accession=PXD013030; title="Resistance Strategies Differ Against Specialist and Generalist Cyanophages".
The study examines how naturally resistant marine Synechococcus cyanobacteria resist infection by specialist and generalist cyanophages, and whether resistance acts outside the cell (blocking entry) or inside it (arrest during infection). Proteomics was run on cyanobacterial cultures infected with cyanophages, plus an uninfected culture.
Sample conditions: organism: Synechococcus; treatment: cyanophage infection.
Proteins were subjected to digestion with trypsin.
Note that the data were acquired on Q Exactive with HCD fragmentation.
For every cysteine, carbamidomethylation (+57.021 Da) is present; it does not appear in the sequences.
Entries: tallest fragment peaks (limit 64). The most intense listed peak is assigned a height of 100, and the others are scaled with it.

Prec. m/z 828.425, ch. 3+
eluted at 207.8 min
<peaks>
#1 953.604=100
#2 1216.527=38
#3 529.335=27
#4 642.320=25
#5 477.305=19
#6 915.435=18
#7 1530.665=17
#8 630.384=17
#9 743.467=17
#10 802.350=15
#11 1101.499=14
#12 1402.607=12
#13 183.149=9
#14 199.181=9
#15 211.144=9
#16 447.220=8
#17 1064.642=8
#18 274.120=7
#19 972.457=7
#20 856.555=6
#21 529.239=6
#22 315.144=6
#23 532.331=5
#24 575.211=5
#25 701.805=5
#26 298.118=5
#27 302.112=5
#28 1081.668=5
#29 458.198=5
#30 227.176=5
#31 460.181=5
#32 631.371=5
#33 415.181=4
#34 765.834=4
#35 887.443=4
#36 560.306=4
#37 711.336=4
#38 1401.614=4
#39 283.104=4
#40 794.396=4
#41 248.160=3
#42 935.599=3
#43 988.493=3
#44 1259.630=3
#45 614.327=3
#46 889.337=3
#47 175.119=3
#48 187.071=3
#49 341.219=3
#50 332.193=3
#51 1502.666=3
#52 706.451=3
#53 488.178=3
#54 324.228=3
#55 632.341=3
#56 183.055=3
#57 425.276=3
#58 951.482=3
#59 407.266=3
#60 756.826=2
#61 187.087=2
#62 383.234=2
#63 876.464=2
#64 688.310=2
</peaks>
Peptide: DRADAICLGEDWQPLLTPALTK 99%
Molecular formula: C109H175N29O35S
Monoisotopic mass: 2482.2526 Da
Backbone bonds with an ion: 15 of 21
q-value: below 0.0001
Precursor neutral mass: 2482.253 Da
Residues the ladder does not order: D1-D4, P18-L20, T21-K22
Assigned peaks:
- 183.149: int(PL-28)
- 187.071: int(AD)
- 199.181: int(LL-28)
- 211.144: int(PL)
- 227.176: int(LL)
- 248.160: y2
- 274.120: int(IC)
- 302.112: int(DW)
- 315.144: int(WQ)
- 324.228: int(PLL)
- 415.181: int(LGED)
- 425.276: int(PLLT)
- 458.198: b4
- 477.305: y9^2
- 488.178: int(GEDW)
- 529.239: b5
- 529.335: y5
- 532.331: y10-18^2
- 614.327: a6
- 630.384: y6
- 642.320: b6
- 701.805: b12^2
- 743.467: y7
- 756.826: b13-18^2
- 765.834: b13^2
- 802.350: b7
- 856.555: y8
- 887.443: a8
- 915.435: b8
- 935.599: y9-18
- 953.604: y9
- 972.457: b9
- 1064.642: y10-17
- 1081.668: y10
- 1101.499: b10
- 1216.527: b11
- 1402.607: b12
- 1502.666: a13
- 1530.665: b13